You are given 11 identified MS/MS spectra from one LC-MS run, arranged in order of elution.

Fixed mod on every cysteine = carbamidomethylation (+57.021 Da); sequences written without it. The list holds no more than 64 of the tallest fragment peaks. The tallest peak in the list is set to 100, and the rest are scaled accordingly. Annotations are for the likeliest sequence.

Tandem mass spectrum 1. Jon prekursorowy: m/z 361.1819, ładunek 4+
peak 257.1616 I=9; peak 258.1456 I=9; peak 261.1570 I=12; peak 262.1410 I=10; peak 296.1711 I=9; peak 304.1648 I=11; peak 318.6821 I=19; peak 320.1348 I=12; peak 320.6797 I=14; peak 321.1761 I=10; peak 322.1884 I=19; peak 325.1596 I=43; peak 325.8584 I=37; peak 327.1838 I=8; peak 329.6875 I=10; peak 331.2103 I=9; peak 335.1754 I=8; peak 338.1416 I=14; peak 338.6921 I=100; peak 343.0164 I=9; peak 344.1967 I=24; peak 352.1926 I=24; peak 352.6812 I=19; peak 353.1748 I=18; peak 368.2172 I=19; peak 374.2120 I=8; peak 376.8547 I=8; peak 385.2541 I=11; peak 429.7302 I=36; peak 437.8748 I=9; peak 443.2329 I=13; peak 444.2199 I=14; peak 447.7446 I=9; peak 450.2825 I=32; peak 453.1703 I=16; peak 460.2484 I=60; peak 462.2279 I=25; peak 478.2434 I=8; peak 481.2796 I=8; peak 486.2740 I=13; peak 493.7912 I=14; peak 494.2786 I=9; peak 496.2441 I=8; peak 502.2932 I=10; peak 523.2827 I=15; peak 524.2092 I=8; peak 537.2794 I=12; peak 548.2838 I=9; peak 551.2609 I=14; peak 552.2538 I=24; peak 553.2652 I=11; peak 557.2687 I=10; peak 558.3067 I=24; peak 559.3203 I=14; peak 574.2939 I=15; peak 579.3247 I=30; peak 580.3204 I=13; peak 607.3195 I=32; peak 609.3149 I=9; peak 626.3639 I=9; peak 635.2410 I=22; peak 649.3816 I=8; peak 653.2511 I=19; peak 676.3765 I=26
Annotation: 450.2825 is y3+, 579.3247 is y4+, 676.3765 is y5+, 338.6921 is y5++, 496.2441 is y8++, 376.8547 is y9+++, 329.6875 is y5-H2O++
Possible identities:
1. LEAHAEDPEFRK [fairly high]
Chemical formula: C63H96N18O21 | Share of listed intensity explained: 19% | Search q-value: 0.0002

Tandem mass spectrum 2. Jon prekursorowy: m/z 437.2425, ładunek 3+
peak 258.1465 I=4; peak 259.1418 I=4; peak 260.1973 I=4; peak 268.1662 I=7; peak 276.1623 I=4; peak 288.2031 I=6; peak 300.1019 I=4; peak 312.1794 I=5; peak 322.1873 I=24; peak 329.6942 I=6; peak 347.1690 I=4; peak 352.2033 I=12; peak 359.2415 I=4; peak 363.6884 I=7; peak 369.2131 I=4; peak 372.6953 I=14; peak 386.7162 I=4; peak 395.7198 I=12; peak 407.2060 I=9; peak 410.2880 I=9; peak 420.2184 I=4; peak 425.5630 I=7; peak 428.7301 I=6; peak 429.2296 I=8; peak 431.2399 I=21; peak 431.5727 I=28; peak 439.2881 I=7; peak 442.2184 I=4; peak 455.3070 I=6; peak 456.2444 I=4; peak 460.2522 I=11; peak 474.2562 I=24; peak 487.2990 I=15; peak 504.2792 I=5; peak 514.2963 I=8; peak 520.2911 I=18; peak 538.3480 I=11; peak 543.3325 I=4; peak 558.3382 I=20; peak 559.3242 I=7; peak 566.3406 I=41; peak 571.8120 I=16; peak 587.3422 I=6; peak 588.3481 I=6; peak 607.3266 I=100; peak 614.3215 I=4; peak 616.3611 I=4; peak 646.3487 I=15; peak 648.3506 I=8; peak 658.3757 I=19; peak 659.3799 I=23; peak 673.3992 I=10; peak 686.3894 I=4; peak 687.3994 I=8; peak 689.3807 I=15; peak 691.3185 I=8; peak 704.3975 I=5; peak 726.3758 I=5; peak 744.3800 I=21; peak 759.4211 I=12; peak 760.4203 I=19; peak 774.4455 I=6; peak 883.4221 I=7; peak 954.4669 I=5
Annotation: 276.1623 is y2+, 407.2060 is y3+, 520.2911 is y4+, 607.3266 is y5+, 744.3800 is y6+, 372.6953 is y6++, 566.3406 is b5+, 352.2033 is b6++, 395.7198 is b7++, 259.1418 is y2-NH3+, 726.3758 is y6-H2O+, 363.6884 is y6-H2O++, 386.7162 is b7-H2O++, 538.3480 is a5+, 431.2399 is p-H2O+++, 431.5727 is p-NH3+++
Possible identities:
1. RAPLQHSLMTR [high]
Chemical formula: C55H96N20O15S | Share of listed intensity explained: 43% | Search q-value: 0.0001 | From protein: Aspartate--tRNA(Asp/Asn) ligase (aspS, A0A7Y4MUL5) | Protein positions: 141-151 | Protein's organism: Myxococcus xanthus
Probable co-eluting peptide: ANMAQAIR/2 at m/z 437.73, with 288.2031 is y2+, 359.2415 is y3+, 487.2990 is y4+, 558.3382 is y5+, 689.3807 is y6+

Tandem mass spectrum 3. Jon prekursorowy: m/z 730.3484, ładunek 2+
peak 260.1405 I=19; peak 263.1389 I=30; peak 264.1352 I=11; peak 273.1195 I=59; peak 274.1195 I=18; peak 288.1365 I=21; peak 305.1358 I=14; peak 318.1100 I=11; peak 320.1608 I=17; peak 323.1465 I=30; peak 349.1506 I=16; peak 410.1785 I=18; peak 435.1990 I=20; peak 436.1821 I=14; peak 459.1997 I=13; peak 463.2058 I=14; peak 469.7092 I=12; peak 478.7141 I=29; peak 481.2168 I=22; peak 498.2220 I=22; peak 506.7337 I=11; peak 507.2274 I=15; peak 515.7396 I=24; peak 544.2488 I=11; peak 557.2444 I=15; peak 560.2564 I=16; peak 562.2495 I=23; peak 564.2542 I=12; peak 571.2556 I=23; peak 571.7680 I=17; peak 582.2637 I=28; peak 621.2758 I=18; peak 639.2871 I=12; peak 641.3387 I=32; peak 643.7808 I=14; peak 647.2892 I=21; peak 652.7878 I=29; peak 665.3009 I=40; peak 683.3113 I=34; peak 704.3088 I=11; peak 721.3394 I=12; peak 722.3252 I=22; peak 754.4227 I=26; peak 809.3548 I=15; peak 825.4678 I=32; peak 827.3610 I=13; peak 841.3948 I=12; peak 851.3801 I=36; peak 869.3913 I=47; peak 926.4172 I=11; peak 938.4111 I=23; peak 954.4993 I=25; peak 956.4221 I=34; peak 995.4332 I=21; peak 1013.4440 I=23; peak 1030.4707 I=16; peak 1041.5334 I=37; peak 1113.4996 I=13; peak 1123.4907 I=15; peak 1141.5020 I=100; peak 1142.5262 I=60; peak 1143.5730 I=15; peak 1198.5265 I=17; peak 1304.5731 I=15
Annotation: 641.3387 is y5+, 754.4227 is y6+, 825.4678 is y7+, 954.4993 is y8+, 1041.5334 is y9+, 318.1100 is b3+, 721.3394 is p-H2O++
Possible identities:
1. GMETSEALSEHIR [fairly high]
Chemical formula: C59H98N18O23S | Share of listed intensity explained: 12% | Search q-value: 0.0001

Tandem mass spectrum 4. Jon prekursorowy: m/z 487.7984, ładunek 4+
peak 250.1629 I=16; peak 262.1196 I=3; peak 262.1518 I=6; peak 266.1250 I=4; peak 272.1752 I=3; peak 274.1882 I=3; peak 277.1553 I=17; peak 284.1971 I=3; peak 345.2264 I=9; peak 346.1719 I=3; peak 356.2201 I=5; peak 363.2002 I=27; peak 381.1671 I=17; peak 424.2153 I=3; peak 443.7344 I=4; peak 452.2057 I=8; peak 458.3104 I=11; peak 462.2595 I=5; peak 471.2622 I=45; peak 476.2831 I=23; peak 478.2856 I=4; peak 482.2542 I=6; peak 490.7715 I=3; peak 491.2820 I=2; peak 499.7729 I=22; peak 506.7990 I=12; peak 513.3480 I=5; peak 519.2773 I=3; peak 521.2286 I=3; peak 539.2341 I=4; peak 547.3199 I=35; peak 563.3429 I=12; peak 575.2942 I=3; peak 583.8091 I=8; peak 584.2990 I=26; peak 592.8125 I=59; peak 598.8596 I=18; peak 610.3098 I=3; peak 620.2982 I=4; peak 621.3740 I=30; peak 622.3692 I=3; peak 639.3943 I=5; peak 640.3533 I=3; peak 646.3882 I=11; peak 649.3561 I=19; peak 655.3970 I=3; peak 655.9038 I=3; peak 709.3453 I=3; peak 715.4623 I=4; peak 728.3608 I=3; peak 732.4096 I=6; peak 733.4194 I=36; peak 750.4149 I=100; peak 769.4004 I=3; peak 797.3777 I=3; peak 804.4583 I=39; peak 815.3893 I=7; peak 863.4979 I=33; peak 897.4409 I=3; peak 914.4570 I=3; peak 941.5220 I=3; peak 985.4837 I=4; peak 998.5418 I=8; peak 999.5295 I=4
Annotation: 513.3480 is y4+, 478.2856 is y9++, 506.7990 is y10++, 563.3429 is y11++, 598.8596 is y12++, 655.3970 is y13++, 284.1971 is b3+, 639.3943 is b6+, 646.3882 is y13-H2O++, 621.3740 is b6-H2O+, 655.9038 is y13++ 13C
Possible identities:
1. ILGVQQIAIGGADKAPLRK [fairly high]
Chemical formula: C87H154N26O24 | Share of listed intensity explained: 14% | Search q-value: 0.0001
Probable co-eluting peptide: YLWGHASVALTSR/3 at m/z 487.59, with 262.1518 is y2+, 277.1553 is b2+, 363.2002 is y3+, 476.2831 is y4+, 547.3199 is y5+, 733.4194 is y7+, 804.4583 is y8+, 815.3893 is b7+, 914.4570 is b8+, 941.5220 is y9+, 985.4837 is b9+, 998.5418 is y10+

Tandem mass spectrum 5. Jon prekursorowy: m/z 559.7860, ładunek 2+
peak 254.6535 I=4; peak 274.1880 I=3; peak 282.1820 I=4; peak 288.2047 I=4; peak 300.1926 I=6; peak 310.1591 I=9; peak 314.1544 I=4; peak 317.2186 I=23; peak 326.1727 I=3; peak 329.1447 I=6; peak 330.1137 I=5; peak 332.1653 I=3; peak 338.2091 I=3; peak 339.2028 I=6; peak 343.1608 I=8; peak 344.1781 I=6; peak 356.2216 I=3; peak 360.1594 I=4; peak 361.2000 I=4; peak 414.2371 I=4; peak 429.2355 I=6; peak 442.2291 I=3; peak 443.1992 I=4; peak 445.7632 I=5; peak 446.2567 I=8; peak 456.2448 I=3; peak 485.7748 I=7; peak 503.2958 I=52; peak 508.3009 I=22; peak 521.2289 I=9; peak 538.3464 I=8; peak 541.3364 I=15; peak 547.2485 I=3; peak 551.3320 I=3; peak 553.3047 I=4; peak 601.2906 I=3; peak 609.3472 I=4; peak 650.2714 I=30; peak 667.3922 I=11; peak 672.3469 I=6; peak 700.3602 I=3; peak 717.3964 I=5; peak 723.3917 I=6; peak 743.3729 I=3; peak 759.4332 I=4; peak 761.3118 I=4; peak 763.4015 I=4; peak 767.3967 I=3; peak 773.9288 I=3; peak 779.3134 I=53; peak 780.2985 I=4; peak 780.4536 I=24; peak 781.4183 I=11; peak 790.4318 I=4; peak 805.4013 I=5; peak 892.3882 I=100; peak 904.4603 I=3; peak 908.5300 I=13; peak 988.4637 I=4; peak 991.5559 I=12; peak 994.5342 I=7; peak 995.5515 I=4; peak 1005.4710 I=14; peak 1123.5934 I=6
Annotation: 361.2000 is y2+, 521.2289 is y3+, 650.2714 is y4+, 779.3134 is y5+, 892.3882 is y6+, 1005.4710 is y7+, 344.1781 is y2-NH3+, 761.3118 is y5-H2O+, 988.4637 is y7-NH3+
Possible identities:
1. LLLEECWR [high]
Chemical formula: C50H79N13O14S | Share of listed intensity explained: 36% | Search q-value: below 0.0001 | From protein: Type I polyketide synthase (HNV28_07845, A0A7Y4MPU8) | Protein positions: 124-131 | Protein's organism: Myxococcus xanthus

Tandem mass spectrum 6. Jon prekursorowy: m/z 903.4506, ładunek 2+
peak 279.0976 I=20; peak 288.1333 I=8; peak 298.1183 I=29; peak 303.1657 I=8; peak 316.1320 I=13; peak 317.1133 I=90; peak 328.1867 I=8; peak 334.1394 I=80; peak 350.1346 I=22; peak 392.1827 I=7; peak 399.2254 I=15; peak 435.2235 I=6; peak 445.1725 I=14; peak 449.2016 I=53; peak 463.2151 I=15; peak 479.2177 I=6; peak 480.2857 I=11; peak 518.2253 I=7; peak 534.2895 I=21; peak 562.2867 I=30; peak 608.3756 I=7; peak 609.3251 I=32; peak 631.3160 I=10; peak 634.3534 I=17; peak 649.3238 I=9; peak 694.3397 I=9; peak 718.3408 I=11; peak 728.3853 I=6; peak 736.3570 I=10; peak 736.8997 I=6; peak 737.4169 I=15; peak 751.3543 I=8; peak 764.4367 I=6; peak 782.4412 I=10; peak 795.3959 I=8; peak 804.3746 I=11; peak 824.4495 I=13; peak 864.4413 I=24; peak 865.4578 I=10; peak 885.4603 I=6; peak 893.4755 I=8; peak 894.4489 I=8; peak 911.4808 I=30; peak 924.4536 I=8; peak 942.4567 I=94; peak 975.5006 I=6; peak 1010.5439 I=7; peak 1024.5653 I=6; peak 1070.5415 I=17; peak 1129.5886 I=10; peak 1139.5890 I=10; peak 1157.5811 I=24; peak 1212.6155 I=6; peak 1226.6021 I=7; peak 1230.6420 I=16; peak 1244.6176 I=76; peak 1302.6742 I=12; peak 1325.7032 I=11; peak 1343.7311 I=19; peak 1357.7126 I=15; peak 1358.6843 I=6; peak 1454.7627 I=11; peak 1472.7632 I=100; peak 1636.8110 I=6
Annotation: 334.1394 is y2+, 942.4567 is y8+, 1070.5415 is y9+, 1157.5811 is y10+, 1244.6176 is y11+, 1357.7126 is y12+, 449.2016 is b4+, 562.2867 is b5+, 649.3238 is b6+, 736.3570 is b7+, 864.4413 is b8+, 1129.5886 is b11+, 1230.6420 is b12+, 1343.7311 is b13+, 1472.7632 is b14+, 736.8997 is b14++, 316.1320 is y2-H2O+, 445.1725 is y3-H2O+, 924.4536 is y8-H2O+, 1139.5890 is y10-H2O+, 1226.6021 is y11-H2O+, 631.3160 is b6-H2O+, 718.3408 is b7-H2O+, 1212.6155 is b12-H2O+, 1325.7032 is b13-H2O+, 1454.7627 is b14-H2O+, 728.3853 is b14-NH3++, 534.2895 is a5+, 894.4489 is p-H2O++, 279.0976 is int(YD), 303.1657 is int(SSK), 350.1346 is int(AYD), 392.1827 is int(YDI), 463.2151 is int(AYDI), 609.3251 is int(PPATIE)
Possible identities:
1. VAYDISSKPPATIEWE [high]
Chemical formula: C83H124N18O27 | Share of listed intensity explained: 68% | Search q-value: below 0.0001 | From protein: GMP synthase [glutamine-hydrolyzing] (guaA, A0AAE6G0N5) | Protein positions: 502-517 | Protein's organism: Myxococcus xanthus

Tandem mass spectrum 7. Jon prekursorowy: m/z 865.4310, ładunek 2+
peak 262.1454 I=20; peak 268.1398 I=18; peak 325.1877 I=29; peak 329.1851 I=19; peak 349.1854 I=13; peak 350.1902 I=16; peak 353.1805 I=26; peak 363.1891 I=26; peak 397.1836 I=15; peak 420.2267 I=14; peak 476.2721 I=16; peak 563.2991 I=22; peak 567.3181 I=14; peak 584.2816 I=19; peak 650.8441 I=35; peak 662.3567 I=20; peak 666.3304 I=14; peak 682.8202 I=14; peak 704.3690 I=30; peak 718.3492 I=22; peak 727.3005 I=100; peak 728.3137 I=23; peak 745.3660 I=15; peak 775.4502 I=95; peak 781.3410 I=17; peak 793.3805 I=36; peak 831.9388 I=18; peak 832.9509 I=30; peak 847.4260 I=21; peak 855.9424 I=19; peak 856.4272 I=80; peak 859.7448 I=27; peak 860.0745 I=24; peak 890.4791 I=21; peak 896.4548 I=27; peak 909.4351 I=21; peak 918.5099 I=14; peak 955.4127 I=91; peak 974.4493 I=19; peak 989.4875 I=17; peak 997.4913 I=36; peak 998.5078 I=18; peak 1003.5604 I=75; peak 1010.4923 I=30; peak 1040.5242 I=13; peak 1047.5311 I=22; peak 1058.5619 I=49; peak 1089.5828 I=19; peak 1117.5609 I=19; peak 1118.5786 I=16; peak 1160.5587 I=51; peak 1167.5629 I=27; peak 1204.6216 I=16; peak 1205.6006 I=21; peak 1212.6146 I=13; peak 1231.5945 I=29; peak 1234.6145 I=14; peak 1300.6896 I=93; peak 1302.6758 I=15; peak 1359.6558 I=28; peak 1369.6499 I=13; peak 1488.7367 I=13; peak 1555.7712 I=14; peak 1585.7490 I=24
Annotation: 563.2991 is y5+, 662.3567 is y6+, 775.4502 is y7+, 890.4791 is y8+, 1003.5604 is y9+, 1118.5786 is y10+, 1205.6006 is y11+, 268.1398 is b2+, 397.1836 is b3+, 727.3005 is b6+, 955.4127 is b8+, 1167.5629 is b10+, 584.2816 is b10++, 1369.6499 is b12+, 1555.7712 is b14+, 856.4272 is p-H2O++
Possible identities:
1. [Gln->pyro-Glu]-QREQSDLDLVMAVSR [high]
Chemical formula: C71H120N22O26S | Share of listed intensity explained: 36% | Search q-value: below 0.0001 | From protein: Polyribonucleotide nucleotidyltransferase (pnp, Q1DAM1) | Protein positions: 165-179 | Protein's organism: Myxococcus xanthus

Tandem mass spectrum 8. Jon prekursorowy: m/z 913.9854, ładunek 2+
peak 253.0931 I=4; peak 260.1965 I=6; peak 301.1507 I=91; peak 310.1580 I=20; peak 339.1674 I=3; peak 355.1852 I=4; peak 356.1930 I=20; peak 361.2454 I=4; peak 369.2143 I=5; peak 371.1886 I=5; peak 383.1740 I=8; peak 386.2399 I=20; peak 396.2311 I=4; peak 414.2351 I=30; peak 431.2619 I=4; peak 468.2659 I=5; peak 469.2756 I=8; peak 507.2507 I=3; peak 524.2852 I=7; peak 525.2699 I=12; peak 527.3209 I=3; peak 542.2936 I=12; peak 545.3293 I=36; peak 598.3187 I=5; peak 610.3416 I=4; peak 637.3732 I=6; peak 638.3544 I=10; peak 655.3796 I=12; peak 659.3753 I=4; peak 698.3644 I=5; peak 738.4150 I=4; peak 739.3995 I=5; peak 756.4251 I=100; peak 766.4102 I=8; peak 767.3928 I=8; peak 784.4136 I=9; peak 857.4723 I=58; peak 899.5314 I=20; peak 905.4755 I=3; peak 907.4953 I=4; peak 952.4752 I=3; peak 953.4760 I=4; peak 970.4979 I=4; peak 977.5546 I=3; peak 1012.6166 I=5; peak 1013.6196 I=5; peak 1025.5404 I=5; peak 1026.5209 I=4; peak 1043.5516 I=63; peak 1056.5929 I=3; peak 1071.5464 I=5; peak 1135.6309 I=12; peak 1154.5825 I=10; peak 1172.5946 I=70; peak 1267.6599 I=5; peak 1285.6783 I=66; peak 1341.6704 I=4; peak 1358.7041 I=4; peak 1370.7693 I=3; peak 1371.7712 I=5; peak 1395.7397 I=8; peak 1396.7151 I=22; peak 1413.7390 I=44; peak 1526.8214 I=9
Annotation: 260.1965 is y2+, 361.2454 is y3+, 545.3293 is y5+, 659.3753 is y6+, 756.4251 is y7+, 857.4723 is y8+, 1043.5516 is y9+, 1172.5946 is y10+, 1285.6783 is y11+, 1413.7390 is y12+, 1526.8214 is y13+, 301.1507 is b3+, 414.2351 is b4+, 542.2936 is b5+, 655.3796 is b6+, 784.4136 is b7+, 970.4979 is b8+, 1071.5464 is b9+, 527.3209 is y5-H2O+, 738.4150 is y7-H2O+, 739.3995 is y7-NH3+, 1025.5404 is y9-H2O+, 1026.5209 is y9-NH3+, 1154.5825 is y10-H2O+, 1267.6599 is y11-H2O+, 1396.7151 is y12-NH3+, 698.3644 is y12-H2O++, 524.2852 is b5-H2O+, 525.2699 is b5-NH3+, 637.3732 is b6-H2O+, 638.3544 is b6-NH3+, 766.4102 is b7-H2O+, 767.3928 is b7-NH3+, 953.4760 is b8-NH3+, 386.2399 is a4+, 905.4755 is p-NH3++, 356.1930 is int(NIQ), 469.2756 is int(NIQL)
Possible identities:
1. SVNIQLEWTPNPSTLK [high]
Chemical formula: C82H131N21O26 | Share of listed intensity explained: 84% | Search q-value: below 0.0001 | From protein: NifU family protein (HNV28_33675, A0A7Y4IPX1) | Protein positions: 2-17 | Protein's organism: Myxococcus xanthus

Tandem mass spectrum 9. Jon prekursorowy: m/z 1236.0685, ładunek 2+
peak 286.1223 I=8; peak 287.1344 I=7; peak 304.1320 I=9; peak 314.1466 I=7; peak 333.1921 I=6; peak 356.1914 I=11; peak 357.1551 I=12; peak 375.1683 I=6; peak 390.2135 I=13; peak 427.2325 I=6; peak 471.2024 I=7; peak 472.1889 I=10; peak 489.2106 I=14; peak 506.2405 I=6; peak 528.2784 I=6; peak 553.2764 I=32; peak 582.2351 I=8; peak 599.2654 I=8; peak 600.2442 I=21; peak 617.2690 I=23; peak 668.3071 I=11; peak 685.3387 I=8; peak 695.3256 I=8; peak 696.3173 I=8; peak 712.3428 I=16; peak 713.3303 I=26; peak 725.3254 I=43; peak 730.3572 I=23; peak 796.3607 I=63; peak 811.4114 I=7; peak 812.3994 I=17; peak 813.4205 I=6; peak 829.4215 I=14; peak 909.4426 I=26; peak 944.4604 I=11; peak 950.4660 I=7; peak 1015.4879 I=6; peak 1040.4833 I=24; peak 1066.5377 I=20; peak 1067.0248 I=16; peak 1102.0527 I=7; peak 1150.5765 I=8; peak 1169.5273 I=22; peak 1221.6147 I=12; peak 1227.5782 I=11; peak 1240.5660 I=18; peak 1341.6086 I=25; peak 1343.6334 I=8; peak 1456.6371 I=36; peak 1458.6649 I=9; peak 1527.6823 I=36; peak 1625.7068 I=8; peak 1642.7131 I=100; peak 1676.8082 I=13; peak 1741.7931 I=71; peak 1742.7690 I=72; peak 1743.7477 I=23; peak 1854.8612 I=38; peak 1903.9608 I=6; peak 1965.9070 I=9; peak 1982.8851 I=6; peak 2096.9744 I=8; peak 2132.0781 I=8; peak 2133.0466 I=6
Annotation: 333.1921 is y2+, 390.2135 is y3+, 553.2764 is y4+, 668.3071 is y5+, 725.3254 is y6+, 796.3607 is y7+, 909.4426 is y8+, 1040.4833 is y9+, 1169.5273 is y10+, 1240.5660 is y11+, 1341.6086 is y12+, 1456.6371 is y13+, 1527.6823 is y14+, 1642.7131 is y15+, 1741.7931 is y16+, 1854.8612 is y17+, 1982.8851 is y18+, 2096.9744 is y19+, 304.1320 is b3+, 375.1683 is b4+, 489.2106 is b5+, 617.2690 is b6+, 730.3572 is b7+, 829.4215 is b8+, 944.4604 is b9+, 1015.4879 is b10+, 1965.9070 is y18-NH3+, 286.1223 is b3-H2O+, 357.1551 is b4-H2O+, 471.2024 is b5-H2O+, 472.1889 is b5-NH3+, 599.2654 is b6-H2O+, 600.2442 is b6-NH3+, 712.3428 is b7-H2O+, 713.3303 is b7-NH3+, 811.4114 is b8-H2O+, 812.3994 is b8-NH3+, 287.1344 is int(TAN), 314.1466 is int(ANQ), 356.1914 is int(NQL), 427.2325 is int(ANQL)
Possible identities:
1. MATANQLVDADTAEMIAGDYGWK [high]
Chemical formula: C106H163N27O37S2 | Share of listed intensity explained: 75% | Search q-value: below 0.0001 | From protein: Translation initiation factor IF-2 (infB, Q1DAM6) | Protein positions: 524-546 | Protein's organism: Myxococcus xanthus

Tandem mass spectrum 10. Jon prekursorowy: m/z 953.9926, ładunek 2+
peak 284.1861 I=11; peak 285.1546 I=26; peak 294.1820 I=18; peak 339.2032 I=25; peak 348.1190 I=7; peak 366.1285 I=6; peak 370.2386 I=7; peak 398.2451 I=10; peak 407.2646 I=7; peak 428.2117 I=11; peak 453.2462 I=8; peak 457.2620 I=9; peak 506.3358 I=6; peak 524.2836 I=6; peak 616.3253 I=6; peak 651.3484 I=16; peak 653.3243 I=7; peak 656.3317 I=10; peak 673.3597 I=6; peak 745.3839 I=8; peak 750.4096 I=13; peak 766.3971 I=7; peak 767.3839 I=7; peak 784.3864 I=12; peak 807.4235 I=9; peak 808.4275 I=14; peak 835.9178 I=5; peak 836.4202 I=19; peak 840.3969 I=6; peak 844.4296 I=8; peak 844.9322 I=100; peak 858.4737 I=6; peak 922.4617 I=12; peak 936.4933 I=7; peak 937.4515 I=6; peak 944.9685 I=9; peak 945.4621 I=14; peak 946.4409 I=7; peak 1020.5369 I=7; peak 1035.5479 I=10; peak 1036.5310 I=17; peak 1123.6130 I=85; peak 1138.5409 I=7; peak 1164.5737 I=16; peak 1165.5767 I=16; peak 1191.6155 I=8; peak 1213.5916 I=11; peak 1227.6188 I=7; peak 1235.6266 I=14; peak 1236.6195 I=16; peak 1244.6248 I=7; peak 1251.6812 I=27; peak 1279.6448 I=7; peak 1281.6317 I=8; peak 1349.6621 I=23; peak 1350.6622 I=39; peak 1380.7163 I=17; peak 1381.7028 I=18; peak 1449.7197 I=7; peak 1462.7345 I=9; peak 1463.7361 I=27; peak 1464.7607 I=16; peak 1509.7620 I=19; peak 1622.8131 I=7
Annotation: 651.3484 is y5+, 750.4096 is y6+, 1123.6130 is y9+, 1251.6812 is y10+, 1380.7163 is y11+, 1509.7620 is y12+, 1622.8131 is y13+, 285.1546 is b3+, 398.2451 is b4+, 656.3317 is b6+, 784.3864 is b7+, 428.2117 is int(GQLE)
Possible identities:
1. VGQLEEQPYLVSEFIR [fairly high]
Chemical formula: C87H135N21O27 | Share of listed intensity explained: 27% | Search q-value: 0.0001
Probable co-eluting peptide: AFPQINAEIDGEDVIFK/2 at m/z 953.48, with 294.1820 is y2+, 407.2646 is y3+, 506.3358 is y4+, 807.4235 is y7+, 1164.5737 is y10+, 1235.6266 is y11+, 1349.6621 is y12+

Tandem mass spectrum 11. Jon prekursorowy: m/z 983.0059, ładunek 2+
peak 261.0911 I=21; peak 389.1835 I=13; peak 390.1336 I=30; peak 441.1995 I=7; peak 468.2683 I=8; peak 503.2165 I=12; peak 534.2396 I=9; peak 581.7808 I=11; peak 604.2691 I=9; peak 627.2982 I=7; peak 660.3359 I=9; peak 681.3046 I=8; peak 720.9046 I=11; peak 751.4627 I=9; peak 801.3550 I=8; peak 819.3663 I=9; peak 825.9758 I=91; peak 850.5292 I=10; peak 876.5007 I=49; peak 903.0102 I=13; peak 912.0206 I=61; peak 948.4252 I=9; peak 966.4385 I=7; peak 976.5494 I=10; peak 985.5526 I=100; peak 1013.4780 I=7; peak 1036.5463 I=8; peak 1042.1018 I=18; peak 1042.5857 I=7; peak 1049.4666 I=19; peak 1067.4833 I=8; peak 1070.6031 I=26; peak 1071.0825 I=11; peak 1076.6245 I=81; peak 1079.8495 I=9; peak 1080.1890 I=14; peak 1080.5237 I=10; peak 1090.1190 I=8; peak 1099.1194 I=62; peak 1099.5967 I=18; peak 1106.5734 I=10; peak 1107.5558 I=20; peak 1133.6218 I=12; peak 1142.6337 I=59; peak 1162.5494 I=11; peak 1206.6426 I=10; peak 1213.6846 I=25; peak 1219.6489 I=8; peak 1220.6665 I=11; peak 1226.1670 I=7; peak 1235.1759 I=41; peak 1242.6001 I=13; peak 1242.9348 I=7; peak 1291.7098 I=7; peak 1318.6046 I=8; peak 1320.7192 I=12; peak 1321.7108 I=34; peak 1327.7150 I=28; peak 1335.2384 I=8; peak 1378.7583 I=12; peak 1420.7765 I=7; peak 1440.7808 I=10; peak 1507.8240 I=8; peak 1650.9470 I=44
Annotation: 534.2396 is y4+, 681.3046 is y5+, 1106.5734 is y9+, 1219.6489 is y10+, 1320.7192 is y11+, 441.1995 is b4-H2O+, 627.2982 is b6-H2O+
Possible identities:
1. EDLTSVTLAQIIFEEEK [fairly high]
Chemical formula: C87H141N19O32 | Share of listed intensity explained: 5% | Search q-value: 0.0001

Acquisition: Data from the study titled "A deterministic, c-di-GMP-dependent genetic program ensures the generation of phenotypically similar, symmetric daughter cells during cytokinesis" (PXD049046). Sample from Myxococcus xanthus. Experimental condition: material: cells; treatment: biotin 100 µM and cephalexin 35 µg/ml; time: 4 h; medium: 1% CTT liquid medium; extract: streptavidin enrichment of biotinylated proteins, on-bead tryptic digest. The peptides result from digestion with trypsin. Fragment spectra were generated by HCD and measured on Orbitrap Exploris 480.